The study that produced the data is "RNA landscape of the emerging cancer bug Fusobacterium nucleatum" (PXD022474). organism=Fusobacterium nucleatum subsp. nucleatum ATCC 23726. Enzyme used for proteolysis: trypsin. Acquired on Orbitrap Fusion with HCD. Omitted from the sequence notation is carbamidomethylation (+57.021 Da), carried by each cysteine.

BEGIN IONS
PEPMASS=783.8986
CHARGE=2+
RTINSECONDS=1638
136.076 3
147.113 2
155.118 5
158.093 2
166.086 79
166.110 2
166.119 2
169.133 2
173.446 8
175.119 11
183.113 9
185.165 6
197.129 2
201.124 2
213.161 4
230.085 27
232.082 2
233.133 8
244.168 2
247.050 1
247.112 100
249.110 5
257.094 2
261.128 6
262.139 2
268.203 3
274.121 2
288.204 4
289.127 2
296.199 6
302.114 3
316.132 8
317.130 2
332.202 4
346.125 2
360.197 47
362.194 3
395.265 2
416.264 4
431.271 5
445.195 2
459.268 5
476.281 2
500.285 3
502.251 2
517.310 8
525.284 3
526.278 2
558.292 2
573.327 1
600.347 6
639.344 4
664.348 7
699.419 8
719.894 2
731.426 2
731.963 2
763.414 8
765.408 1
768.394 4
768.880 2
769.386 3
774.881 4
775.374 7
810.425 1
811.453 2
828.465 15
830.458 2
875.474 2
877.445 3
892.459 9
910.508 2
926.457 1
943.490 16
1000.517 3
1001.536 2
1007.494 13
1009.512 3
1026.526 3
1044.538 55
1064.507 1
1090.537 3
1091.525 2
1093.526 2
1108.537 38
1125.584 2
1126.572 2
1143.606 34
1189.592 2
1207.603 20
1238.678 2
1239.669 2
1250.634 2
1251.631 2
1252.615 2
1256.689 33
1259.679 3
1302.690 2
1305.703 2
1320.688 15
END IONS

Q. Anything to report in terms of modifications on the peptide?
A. The answer is yes: oxidation on M2 and oxidation on M9.

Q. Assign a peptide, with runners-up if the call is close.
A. VM[+15.9949]IVTDEVM[+15.9949]TQLR
How sure: 0.99

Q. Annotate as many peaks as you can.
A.
* 175.119 = y1
* 288.204 = y2
* 416.264 = y3
* 517.310 = y4
* 664.348 = y5
* 763.414 = y6
* 892.459 = y7
* 1007.494 = y8
* 1108.537 = y9
* 1207.603 = y10
* 1320.688 = y11
* 247.112 = b2
* 360.197 = b3
* 459.268 = b4
* 158.093 = y1-NH3
* 500.285 = y4-NH3
* 600.347 = y5-CH4SO
* 699.419 = y6-CH4SO
* 828.465 = y7-CH4SO
* 943.490 = y8-CH4SO
* 1044.538 = y9-CH4SO
* 1143.606 = y10-CH4SO
* 1189.592 = y10-H2O
* 1256.689 = y11-CH4SO
* 1302.690 = y11-H2O
* 183.113 = b2-CH4SO
* 296.199 = b3-CH4SO
* 395.265 = b4-CH4SO
* 332.202 = a3
* 431.271 = a4
* 185.165 = int(IV-CO)
* 201.124 = int(VT)
* 213.161 = int(IV)
* 233.133 = int(M[+15.9949]I-CO)
* 261.128 = int(M[+15.9949]I)
* 346.125 = int(TDE)
* 445.195 = int(VTDE)

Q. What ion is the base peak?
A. The identity of the m/z 247.112 peak is b2: the first 2 residues (VM), charge 1+.

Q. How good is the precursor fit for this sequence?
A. Calc. m/z 783.8969, error +2.1 ppm.

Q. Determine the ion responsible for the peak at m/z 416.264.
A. The ion at m/z 416.264 is y3, corresponding to the last 3 residues (QLR), charge 1+.